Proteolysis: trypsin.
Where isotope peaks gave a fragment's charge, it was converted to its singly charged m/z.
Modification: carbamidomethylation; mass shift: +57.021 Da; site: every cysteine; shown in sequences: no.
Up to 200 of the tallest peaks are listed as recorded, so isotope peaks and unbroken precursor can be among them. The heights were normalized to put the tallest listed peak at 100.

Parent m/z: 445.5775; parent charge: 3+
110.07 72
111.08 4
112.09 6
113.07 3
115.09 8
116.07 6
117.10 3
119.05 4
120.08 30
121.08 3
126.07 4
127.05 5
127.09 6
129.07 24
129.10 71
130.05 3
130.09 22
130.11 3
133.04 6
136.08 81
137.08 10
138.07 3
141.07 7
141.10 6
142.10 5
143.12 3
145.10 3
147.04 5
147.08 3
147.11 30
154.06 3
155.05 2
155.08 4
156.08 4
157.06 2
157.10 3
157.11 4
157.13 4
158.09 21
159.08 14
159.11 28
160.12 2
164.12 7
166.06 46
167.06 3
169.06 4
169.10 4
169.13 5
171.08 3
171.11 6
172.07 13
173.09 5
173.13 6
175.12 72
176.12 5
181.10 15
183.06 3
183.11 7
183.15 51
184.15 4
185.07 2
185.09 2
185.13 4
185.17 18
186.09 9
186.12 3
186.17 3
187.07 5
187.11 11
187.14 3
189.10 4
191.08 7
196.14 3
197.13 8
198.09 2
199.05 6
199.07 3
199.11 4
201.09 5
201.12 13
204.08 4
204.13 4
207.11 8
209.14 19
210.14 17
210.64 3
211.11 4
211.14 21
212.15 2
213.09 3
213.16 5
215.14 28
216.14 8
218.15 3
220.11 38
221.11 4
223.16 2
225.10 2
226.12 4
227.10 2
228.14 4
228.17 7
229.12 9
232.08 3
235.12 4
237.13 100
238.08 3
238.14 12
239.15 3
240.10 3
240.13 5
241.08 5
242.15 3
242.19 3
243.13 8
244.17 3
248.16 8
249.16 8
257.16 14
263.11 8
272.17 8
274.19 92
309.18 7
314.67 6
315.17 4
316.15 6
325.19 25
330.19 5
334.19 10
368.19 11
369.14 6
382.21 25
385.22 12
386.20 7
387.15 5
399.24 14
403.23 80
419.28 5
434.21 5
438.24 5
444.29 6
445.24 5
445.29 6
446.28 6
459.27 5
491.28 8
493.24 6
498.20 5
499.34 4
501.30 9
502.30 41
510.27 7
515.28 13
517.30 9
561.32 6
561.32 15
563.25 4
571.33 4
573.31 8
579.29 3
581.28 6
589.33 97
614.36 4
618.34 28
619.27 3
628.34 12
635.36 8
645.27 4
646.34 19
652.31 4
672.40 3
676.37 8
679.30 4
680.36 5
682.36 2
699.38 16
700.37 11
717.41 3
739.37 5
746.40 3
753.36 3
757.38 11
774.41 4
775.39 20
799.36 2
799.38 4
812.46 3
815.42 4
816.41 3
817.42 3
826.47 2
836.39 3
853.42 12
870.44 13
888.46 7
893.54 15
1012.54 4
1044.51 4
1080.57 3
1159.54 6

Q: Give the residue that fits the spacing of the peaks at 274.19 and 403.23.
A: That is a gap of 129.04, so it matches glutamate (E) (residue mass 129.04).

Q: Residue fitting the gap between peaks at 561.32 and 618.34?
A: The gap amounts to 57.02; the matching residue is glycine (G) at residue mass 57.02.

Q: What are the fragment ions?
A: 175.12 (y1 +R) | 274.19 (y2 +V) | 403.23 (y3 +E) | 502.30 (y4 +V) | 589.33 (y5 +S) | 774.41 (y7 +GQ) | 888.46 (y8 +N) | 237.13 (b2 +VH) | 334.19 (b3 +P) | 561.32 (b5 +IN) | 618.34 (b6 +G) | 746.40 (b7 +Q) | 157.11 (y1-H2O) | 158.09 (y1-NH3) | 257.16 (y2-NH3) | 385.22 (y3-H2O) | 386.20 (y3-NH3) | 571.33 (y5-H2O) | 699.38 (y6-H2O) | 700.37 (y6-NH3) | 757.38 (y7-NH3) | 870.44 (y8-H2O) | 1080.57 (y10-H2O) | 815.42 (b8-H2O) | 816.41 (b8-NH3) | 1044.51 (b10-NH3) | 209.14 (a2) | 159.11 (int(SV-CO)) | 169.10 (int(SV-H2O)) | 172.07 (int(NG)) | 183.15 (int(PI-CO)) | 186.09 (int(GQ)) | 187.11 (int(SV)) | 201.12 (int(VE-CO)) | 211.11 (int(VE-H2O)) | 211.14 (int(PI)) | 228.14 (int(IN)) | 229.12 (int(VE)) | 235.12 (int(HP)) | 316.15 (int(SVE)) | 325.19 (int(PIN)) | 382.21 (int(PING)) | 510.27 (int(PINGQ)) | 110.07 (imm H) | 112.09 (imm R-NH3) | 111.08 (imm H iso1) | 160.12 (int(SV-CO) iso1) | 176.12 (y1 iso1) | 184.15 (int(PI-CO) iso1) | 212.15 (int(PI) iso1) | 238.14 (b2 iso1)

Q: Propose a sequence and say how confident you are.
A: VHPINGQSVEVR, confident, 99%

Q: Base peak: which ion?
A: m/z 237.13 is assigned as b2, that is, the first 2 residues (VH), charge 1+.